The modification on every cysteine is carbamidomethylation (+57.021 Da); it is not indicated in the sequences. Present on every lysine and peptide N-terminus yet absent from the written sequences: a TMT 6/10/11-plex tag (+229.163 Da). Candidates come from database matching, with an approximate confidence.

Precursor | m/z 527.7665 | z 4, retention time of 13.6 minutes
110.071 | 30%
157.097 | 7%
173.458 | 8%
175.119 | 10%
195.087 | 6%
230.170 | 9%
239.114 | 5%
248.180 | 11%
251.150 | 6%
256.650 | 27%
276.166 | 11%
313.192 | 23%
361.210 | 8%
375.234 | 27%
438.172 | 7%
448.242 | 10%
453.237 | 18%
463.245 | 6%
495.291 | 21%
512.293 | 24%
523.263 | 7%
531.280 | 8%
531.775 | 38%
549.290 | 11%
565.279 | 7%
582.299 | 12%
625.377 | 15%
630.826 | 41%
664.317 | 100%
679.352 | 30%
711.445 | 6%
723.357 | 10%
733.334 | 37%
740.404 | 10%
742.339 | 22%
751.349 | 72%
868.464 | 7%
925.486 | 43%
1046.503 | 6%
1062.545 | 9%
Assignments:
175.119	y1 +R
276.166	y2 +T
375.234	y3 +V
512.293	y4 +H
256.650	y4(2+)
625.377	y5 +I
313.192	y5(2+)
740.404	y6 +D
868.464	y7 +Q
925.486	y8 +G
463.245	y8(2+)
1062.545	y9 +H
531.775	y9(2+)
582.299	y10(2+) +T
630.826	y11(2+) +P
679.352	y12(2+) +P
453.237	y12(3+)
361.210	b1 +M
448.242	b2 +S
549.290	b3 +T
664.317	b4 +D
751.349	b5 +S
1046.503	b8 +PPT
742.339	b12(2+)
531.280	b3-H2O
733.334	b5-H2O
723.357	a5
523.263	precursor-H2O(4+)
195.087	int. HG
239.114	int. TH
251.150	int. IH
438.172	int. HGQD
110.071	imm(H)
230.170	cleaved tag
Top candidate: MSTDSPPTHGQDIHVTR
How sure: 99%
Formula: C85[13C]4H143N26[15N]O30S | Calculated monoisotopic mass: 2107.0319 Da | Precursor error: +2.3 ppm | Matched intensity: 92% | Bond coverage: 16 of 16 | Protein's organism: Homo sapiens | Measured neutral mass: 2107.037 Da | Residues whose order the peaks leave open: none

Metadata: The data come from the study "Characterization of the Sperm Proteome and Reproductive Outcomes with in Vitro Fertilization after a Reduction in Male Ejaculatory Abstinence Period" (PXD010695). In terms of species, the sample is from Homo sapiens. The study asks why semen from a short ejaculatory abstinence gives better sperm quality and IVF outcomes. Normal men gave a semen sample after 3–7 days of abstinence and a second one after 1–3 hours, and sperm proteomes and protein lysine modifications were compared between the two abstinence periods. Proteolysis: trypsin. Instrument: Orbitrap Fusion; fragmentation: HCD.